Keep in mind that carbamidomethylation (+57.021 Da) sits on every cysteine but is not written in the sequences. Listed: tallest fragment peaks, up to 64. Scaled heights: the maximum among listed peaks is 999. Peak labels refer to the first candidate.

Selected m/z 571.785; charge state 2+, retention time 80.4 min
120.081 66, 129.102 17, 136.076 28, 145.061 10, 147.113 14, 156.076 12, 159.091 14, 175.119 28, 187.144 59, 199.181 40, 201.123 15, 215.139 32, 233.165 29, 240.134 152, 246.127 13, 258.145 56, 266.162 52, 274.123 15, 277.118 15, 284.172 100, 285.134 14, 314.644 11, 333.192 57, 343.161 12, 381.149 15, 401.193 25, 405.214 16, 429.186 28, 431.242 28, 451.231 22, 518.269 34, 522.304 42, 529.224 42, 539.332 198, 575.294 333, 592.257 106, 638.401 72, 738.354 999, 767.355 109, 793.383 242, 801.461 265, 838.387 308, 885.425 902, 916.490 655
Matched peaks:
ion	m/z
y1+	147.113
y2+	284.172
y3+	431.242
y4+	518.269
y5+	575.294
y6+	738.354
y7+	885.425
b1+	145.061
b2+	258.145
b3+	405.214
y1-H2O+	129.102
y2-H2O+	266.162
b2-H2O+	240.134
int. FH	285.134
int. GSFH	429.186
F immonium	120.081
Y immonium	136.076
Candidate sequences: {"[Carbamyl]-TLFYGSFHK": 0.90}
Elemental formula: C55H75N13O14
Theoretical neutral mass: 1141.5556 Da
Cleavages seen: 8 of 8
Protein match: Collagen alpha-1(XII) chain (COL12A1, Q99715)
Location: 2642-2650
Protein's organism: Homo sapiens
Neutral mass: 1141.555 Da
Residues whose order the peaks leave open: none

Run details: The sample analysed here came from Homo sapiens. Sample details: clinical group: ovarian cancer metastasis; extract: ECM enrichment, urea solubilization, trypsin digest. Protease: trypsin. The peptides were measured on Q Exactive.